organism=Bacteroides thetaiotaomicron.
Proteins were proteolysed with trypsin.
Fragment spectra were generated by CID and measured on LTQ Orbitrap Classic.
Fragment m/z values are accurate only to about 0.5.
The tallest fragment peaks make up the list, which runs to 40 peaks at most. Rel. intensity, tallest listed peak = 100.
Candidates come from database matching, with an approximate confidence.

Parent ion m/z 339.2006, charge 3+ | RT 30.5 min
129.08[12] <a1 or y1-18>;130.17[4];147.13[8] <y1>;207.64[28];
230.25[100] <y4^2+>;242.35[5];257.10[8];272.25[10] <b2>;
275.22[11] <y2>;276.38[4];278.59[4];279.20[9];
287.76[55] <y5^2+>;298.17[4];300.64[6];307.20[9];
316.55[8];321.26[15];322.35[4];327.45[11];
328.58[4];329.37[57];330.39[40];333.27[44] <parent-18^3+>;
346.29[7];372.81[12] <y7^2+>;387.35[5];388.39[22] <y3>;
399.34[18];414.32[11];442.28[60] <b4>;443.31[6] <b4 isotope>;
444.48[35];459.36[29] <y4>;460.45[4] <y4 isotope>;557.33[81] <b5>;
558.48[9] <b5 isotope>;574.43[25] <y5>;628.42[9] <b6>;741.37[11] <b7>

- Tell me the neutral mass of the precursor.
  1014.580 Da; that is (m/z − 1.00728) times 3.

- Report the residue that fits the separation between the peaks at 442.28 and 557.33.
  A residue mass of 115.03, that of aspartate (D), matches the observed gap of 115.05.

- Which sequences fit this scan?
  RDGIDALKK (0.99)

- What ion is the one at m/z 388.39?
  Peak at m/z 388.39, assigned y3: the last 3 residues (LKK), charge 1+.

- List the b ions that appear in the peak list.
  b2, b4, b5, b6 and b7.

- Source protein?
  Ribosome-recycling factor (frr, Q8A5J0), residues 135 to 143.

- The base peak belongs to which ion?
  m/z 230.25 is y4^2+: the last 4 residues (ALKK), charge 2+.